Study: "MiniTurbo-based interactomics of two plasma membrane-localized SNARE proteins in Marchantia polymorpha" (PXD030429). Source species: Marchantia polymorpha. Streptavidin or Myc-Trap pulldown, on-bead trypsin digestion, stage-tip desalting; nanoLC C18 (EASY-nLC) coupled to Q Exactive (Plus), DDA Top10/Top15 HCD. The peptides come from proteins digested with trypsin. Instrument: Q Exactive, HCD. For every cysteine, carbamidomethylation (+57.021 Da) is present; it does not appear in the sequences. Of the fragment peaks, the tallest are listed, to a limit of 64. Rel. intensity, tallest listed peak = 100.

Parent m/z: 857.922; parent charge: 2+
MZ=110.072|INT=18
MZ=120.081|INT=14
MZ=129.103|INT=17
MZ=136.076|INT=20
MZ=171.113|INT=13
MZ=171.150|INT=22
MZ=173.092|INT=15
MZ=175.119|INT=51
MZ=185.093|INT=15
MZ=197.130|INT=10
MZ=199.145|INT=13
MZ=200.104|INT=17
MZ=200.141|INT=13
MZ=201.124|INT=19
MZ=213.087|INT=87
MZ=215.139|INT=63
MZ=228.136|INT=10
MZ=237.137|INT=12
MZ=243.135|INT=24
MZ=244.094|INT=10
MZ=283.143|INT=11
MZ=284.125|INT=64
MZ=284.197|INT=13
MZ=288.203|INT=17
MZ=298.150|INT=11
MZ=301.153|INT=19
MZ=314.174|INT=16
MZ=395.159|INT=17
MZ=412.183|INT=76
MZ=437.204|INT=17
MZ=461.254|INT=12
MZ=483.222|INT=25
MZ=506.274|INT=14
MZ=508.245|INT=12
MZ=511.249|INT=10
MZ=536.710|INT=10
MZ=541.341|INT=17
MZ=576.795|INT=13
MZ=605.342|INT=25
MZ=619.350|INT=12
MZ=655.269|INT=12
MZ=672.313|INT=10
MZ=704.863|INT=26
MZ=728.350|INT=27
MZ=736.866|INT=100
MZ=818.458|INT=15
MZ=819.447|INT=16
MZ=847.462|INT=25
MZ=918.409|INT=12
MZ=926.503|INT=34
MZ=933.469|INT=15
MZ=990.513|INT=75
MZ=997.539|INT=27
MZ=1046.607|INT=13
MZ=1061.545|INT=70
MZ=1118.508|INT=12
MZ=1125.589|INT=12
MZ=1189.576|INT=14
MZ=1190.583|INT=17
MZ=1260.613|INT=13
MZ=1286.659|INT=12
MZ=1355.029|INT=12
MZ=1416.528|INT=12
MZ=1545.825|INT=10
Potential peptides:
1. ELPDAQAGDNVGM[Oxidation]LLR (very high, 99%)
Calculated mass: 1713.8356 Da | Residues whose order the peaks leave open: E1-L2, P3-Q6, N10-V11, G12-L14
Matched peaks:
- 175.119: y1
- 215.139: a2
- 243.135: b2
- 244.094: int(AGD)
- 284.125: int(PDA)
- 288.203: y2
- 412.183: int(PDAQ)
- 437.204: b4-H2O
- 483.222: int(PDAQA)
- 508.245: b5-H2O
- 605.342: y5
- 704.863: y14-CH4SO++
- 728.350: y14-NH3++
- 736.866: y14++
- 818.458: y7
- 926.503: y9-CH4SO
- 933.469: y8
- 990.513: y9
- 997.539: y10-CH4SO
- 1061.545: y10